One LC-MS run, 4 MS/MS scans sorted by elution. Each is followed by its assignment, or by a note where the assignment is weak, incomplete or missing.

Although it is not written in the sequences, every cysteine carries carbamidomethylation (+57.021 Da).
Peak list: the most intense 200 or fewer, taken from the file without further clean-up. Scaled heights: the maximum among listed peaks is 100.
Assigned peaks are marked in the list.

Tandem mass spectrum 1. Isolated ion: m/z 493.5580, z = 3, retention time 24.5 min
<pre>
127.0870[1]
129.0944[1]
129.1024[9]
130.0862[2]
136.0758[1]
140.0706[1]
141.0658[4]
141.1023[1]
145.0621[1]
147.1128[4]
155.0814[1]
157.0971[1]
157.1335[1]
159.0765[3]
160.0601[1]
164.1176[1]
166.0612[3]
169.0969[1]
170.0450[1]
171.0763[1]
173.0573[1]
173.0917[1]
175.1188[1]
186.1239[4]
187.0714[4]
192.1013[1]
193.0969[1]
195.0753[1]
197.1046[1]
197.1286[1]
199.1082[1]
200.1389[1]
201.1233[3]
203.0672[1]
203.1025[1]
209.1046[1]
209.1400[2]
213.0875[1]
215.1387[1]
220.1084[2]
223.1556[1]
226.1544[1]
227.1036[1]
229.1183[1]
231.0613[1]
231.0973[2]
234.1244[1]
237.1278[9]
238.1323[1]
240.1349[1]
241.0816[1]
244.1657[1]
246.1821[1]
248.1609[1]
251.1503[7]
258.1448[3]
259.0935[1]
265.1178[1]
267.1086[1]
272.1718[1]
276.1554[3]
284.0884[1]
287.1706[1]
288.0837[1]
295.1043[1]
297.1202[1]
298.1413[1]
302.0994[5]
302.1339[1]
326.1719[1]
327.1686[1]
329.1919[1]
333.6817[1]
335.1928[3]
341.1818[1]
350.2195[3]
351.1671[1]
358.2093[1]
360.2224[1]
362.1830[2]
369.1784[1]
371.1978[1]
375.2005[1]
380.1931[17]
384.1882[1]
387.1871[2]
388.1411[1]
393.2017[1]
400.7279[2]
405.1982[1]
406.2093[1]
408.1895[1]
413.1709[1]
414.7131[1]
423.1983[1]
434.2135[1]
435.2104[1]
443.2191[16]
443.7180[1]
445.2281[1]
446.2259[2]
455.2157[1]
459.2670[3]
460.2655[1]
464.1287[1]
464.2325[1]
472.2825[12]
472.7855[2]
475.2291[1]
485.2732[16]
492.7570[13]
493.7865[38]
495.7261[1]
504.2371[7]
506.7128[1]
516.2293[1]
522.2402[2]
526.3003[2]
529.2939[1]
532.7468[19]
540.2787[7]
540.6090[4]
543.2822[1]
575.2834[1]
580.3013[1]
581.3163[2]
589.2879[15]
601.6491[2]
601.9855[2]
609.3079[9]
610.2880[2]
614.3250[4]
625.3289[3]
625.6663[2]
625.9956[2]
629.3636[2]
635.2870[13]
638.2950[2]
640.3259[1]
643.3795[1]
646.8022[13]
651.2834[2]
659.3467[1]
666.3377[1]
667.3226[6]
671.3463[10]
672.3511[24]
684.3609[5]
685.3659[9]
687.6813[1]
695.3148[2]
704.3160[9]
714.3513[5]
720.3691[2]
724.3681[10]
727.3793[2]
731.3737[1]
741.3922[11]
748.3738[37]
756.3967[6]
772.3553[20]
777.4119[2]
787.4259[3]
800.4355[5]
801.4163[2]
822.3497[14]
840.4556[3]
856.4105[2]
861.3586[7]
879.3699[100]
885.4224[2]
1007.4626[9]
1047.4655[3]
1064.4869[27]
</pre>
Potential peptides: none found

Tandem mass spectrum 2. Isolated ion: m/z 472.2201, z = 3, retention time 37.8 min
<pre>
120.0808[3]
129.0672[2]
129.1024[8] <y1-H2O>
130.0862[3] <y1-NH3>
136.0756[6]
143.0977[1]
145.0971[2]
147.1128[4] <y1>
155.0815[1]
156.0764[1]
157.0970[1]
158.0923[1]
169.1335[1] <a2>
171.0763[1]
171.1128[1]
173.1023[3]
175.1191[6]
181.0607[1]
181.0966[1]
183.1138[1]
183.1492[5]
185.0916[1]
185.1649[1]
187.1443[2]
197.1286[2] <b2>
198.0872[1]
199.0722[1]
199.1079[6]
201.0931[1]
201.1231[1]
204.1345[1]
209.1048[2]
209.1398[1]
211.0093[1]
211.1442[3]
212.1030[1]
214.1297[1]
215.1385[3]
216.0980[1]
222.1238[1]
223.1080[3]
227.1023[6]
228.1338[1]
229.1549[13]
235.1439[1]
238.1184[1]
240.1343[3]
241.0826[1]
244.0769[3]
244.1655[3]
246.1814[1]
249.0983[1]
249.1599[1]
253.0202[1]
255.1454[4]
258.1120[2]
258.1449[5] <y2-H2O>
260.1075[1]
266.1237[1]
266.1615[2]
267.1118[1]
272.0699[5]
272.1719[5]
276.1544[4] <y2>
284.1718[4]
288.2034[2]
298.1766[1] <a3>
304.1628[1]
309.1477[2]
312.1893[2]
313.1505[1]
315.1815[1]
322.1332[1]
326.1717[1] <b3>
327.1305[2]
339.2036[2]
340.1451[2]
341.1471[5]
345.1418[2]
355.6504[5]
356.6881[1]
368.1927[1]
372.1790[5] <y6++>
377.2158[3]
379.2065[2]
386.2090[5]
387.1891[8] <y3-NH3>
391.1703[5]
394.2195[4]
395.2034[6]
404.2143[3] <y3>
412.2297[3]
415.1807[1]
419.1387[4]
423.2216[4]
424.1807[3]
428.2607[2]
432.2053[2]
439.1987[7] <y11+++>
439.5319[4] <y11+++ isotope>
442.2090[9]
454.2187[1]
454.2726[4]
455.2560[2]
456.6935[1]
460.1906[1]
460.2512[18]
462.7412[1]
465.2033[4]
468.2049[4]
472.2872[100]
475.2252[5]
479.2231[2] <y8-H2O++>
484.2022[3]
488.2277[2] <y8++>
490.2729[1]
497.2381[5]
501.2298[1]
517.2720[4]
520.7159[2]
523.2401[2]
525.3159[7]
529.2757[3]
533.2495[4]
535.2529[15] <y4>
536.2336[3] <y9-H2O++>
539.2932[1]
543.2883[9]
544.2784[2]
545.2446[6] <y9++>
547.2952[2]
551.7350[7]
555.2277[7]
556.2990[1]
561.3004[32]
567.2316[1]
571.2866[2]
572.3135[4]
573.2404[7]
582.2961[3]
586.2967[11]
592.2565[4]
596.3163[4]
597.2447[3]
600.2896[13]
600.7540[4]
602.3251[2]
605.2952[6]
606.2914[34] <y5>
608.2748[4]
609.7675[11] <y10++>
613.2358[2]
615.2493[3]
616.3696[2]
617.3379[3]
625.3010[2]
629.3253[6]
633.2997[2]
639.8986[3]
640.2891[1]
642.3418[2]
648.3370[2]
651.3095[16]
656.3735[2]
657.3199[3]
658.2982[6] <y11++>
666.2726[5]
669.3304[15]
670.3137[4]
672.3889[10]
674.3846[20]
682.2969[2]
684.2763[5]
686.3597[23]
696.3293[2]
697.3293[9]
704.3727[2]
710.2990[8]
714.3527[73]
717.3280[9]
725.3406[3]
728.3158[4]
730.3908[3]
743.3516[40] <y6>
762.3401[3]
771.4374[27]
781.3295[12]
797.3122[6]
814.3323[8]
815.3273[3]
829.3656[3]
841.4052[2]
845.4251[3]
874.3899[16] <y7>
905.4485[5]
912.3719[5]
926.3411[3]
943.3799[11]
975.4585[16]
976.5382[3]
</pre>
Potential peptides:
* VPENTMHAMQQ(deam)K, 98%
Calculated mass: 1413.6381 Da
Cleavages seen: 11 of 11
Residues whose order the peaks leave open: none

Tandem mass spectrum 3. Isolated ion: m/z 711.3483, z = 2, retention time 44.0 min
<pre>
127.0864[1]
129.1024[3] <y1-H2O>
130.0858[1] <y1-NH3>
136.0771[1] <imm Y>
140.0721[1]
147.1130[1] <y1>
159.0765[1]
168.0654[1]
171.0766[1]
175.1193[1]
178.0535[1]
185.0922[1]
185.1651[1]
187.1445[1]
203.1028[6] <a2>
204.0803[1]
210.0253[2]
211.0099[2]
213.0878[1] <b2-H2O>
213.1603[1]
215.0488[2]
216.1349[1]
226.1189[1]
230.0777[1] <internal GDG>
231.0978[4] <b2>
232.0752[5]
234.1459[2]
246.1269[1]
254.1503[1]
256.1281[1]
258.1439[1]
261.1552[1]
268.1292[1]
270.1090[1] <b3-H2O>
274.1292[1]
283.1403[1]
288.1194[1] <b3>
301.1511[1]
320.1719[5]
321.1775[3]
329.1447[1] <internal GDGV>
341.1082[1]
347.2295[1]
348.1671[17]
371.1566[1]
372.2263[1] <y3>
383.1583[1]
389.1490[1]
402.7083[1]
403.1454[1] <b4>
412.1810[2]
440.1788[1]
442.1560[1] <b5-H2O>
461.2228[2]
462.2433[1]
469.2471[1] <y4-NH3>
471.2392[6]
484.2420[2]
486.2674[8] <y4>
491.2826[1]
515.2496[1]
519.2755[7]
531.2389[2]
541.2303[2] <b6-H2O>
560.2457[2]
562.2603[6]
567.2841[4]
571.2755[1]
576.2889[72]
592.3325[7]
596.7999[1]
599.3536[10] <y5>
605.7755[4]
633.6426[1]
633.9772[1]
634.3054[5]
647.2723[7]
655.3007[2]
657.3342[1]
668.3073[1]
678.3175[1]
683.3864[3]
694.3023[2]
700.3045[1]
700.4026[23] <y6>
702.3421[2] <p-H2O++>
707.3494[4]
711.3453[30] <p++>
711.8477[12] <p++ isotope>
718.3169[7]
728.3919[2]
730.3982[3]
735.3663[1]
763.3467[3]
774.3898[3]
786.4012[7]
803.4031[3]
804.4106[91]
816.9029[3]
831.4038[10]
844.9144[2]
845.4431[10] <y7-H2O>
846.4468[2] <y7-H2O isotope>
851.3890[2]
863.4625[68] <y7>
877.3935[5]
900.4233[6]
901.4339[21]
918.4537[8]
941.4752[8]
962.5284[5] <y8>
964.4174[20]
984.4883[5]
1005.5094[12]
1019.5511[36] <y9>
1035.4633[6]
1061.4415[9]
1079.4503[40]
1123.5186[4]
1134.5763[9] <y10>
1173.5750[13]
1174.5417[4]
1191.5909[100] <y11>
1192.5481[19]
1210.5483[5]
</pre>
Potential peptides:
* TEGDGVYTLND(-h2o)KK, 65%

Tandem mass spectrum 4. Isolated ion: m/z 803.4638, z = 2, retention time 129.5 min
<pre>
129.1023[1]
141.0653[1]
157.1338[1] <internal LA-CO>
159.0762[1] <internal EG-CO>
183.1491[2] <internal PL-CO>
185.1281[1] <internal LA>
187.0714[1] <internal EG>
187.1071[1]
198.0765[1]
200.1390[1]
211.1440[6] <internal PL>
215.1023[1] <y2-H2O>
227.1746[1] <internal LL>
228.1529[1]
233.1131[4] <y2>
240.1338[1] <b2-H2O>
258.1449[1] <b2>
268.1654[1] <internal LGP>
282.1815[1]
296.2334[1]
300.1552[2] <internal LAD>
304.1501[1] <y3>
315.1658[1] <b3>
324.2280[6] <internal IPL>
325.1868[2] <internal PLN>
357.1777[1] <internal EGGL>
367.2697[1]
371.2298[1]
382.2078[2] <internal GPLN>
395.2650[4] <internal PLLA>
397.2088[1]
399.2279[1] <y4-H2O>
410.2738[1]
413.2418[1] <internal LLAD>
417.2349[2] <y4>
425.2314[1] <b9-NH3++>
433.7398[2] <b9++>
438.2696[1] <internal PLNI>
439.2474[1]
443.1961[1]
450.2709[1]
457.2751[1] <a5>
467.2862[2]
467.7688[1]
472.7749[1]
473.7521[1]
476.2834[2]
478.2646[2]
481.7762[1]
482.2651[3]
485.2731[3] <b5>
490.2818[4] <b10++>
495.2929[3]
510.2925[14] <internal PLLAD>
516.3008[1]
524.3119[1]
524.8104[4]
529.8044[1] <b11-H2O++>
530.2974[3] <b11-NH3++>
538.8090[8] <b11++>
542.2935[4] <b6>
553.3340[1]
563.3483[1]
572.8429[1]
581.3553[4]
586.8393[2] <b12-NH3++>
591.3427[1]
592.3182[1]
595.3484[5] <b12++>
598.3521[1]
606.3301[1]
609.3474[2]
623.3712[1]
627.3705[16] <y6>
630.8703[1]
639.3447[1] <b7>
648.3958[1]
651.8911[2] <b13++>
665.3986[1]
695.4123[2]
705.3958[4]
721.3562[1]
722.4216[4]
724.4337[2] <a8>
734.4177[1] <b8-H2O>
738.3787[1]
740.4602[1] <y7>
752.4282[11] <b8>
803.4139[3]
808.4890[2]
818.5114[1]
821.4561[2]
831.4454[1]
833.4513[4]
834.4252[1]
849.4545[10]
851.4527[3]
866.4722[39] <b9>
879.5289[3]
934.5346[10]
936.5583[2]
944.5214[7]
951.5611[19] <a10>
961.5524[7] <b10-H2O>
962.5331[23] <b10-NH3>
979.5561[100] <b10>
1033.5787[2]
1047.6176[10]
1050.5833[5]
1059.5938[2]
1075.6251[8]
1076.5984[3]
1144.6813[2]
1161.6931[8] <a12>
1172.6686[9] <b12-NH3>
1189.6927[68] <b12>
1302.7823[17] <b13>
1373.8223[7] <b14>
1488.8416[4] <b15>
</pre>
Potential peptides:
* KEGGLGPLNIPLLADV, 99%
Calculated mass: 1604.9138 Da
Cleavages seen: 13 of 15
Specificity: one end was not made by the enzyme
Residues whose order the peaks leave open: K1-E2, G4-L5

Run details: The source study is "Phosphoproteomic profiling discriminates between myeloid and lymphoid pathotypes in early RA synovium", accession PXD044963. Species of origin: Homo sapiens. The sample: material: synovial tissue biopsy; clinical group: rheumatoid arthritis, lymphoid pathotype; treatment: none (treatment-naive); extract: total proteome. Peptides were produced with trypsin as the protease. Instrument for these spectra: Q Exactive.